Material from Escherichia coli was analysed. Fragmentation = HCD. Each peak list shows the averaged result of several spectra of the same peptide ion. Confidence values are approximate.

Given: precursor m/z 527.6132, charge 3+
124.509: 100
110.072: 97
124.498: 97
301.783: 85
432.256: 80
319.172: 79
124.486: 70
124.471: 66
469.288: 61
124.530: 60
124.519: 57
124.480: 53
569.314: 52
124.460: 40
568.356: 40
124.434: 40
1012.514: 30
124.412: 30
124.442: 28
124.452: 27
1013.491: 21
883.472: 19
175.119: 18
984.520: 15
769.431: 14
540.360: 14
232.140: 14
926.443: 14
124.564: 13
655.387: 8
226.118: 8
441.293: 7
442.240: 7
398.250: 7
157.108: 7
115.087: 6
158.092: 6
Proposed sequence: RIAGAVSGGNEHISGR
Chance of being right: 99%
Modified residues: none | Molecular formula: C64H109N25O22 | Calculated mass: 1579.8179 Da | Matched intensity: 42%
Fragment annotation: 175.119 (y1), 232.140 (y2), 319.172 (y3), 432.256 (y4), 569.314 (y5), 926.443 (y9), 398.250 (b4), 469.288 (b5), 568.356 (b6), 655.387 (b7), 769.431 (b9), 883.472 (b10), 442.240 (b10 2+), 1012.514 (b11), 157.108 (y1-H2O), 158.092 (y1-NH3), 441.293 (a5), 540.360 (a6), 984.520 (a11), 110.072 (Imm-H)